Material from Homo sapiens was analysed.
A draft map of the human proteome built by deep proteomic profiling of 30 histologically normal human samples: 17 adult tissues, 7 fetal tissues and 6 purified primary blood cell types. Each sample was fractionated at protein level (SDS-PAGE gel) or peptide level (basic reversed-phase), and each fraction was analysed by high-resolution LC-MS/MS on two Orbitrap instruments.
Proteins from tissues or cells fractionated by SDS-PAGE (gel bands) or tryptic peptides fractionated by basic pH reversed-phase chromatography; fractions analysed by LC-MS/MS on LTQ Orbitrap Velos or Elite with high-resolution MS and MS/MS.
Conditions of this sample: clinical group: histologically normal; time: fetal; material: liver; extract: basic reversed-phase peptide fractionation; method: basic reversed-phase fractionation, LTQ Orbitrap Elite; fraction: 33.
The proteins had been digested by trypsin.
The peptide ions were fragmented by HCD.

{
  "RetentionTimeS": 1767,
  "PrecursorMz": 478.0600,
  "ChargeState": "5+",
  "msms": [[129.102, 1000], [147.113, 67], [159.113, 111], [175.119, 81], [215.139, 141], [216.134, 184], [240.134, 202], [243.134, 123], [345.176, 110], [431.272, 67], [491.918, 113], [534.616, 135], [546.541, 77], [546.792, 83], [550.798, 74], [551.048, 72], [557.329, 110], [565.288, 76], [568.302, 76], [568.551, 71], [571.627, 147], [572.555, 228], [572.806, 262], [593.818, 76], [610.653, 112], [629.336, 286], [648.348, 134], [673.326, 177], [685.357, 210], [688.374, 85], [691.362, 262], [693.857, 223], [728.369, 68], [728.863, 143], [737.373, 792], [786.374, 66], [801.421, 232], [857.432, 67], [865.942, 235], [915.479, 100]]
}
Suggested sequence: VSKELVEKSEAVRQDEQQRK
Confidence: 99%
Alternative assignments: none
Monoisotopic mass: 2385.2612 Da
Precursor error: +1.0 ppm
Share of listed intensity explained: 73%
Protein: Ribosome-binding protein 1 (RRBP1, Q9P2E9)
Position in protein: 834-853
Taxon: Homo sapiens
Observed mass: 2385.264 Da
Residues the ladder does not order: V1-K3, V12-D15, E16-Q17, Q18-R19
Fragment matches: 129.102 y1-H2O, 147.113 y1, 159.113 a2, 215.139 int EL-CO, 216.134 int SK, 243.134 int EL, 345.176 int SKE, 431.272 y3, 491.918 y12^3, 534.616 y13^3, 557.329 b5, 593.818 y9^2, 610.653 y15^3, 629.336 y10^2, 648.348 y16^3, 688.374 y5, 691.362 y17^3, 693.857 y11^2, 728.369 y12-H2O^2, 728.863 y12-NH3^2, 737.373 y12^2, 786.374 y6-NH3, 801.421 y13^2, 857.432 y14-NH3^2, 865.942 y14^2, 915.479 y15^2